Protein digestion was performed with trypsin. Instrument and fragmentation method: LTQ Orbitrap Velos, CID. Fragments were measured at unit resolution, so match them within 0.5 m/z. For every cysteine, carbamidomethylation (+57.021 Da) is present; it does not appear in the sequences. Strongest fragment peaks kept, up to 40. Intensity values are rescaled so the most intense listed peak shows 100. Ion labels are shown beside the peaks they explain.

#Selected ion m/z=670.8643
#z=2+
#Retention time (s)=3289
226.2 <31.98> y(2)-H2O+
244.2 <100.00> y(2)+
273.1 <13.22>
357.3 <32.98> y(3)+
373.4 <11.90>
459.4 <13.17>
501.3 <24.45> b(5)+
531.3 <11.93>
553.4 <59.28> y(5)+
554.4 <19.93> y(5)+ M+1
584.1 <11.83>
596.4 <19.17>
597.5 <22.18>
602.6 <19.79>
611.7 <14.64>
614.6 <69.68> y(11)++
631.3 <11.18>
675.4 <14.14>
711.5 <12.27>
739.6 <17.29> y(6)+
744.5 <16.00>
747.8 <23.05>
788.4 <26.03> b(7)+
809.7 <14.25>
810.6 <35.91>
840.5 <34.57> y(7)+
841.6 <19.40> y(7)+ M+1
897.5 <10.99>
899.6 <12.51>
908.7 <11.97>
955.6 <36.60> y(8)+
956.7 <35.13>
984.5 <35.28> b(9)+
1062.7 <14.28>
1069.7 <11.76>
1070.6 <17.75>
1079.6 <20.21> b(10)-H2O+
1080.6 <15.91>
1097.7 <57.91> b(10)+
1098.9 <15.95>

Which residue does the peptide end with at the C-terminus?
K, lysine.

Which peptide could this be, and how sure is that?
(+42.01)-ASGKDTWPVLPK
P(correct): 0.99

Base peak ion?
That peak, m/z 244.2, is y(2)+: the last 2 residues (PK), charge 1+.

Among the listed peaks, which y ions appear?
y2, y3, y5, y6, y7, y8 and y11.

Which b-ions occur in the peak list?
b5, b7, b9 and b10.